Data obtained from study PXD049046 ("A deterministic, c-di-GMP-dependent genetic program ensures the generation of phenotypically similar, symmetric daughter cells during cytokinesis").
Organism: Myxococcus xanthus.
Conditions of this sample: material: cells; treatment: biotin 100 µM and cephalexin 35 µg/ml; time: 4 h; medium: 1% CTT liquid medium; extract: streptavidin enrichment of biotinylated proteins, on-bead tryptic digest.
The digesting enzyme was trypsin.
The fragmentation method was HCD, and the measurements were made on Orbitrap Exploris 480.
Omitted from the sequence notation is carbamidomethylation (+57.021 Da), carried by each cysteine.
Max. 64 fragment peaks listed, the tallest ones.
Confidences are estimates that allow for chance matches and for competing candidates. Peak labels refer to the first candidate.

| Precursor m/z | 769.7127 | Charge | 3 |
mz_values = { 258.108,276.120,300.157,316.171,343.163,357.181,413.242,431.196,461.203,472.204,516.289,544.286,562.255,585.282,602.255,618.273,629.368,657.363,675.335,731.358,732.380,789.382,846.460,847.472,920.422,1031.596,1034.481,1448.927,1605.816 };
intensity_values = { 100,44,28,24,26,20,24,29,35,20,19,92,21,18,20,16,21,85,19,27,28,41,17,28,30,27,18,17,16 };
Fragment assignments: 276.120 -> y2; 618.273 -> y6; 731.358 -> y7; 316.171 -> b3; 431.196 -> b4; 544.286 -> b5; 657.363 -> b6; 258.108 -> y2-H2O; 357.181 -> y3-H2O; 516.289 -> a5; 629.368 -> a6; 300.157 -> int. LAD; 343.163 -> int. GGEV; 413.242 -> int. LADL; 461.203 -> int. PTFD; 562.255 -> int. PTFDT; 675.335 -> int. PTFDTI
Ranking: {"MLADLIPTFDTINMIGGEVEQ": "90%"}
Chemical formula: C101H163N23O34S2
Explained intensity: 69%
Bonds covered: 7 of 20
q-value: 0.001
Protein match: NADH-quinone oxidoreductase subunit D (nuoD, Q1D8S7)
Protein positions: 395-415
Protein's organism: Myxococcus xanthus
Order not fixed by the main ion series: M1-A3, P7-M14, G16-V19, E20-Q21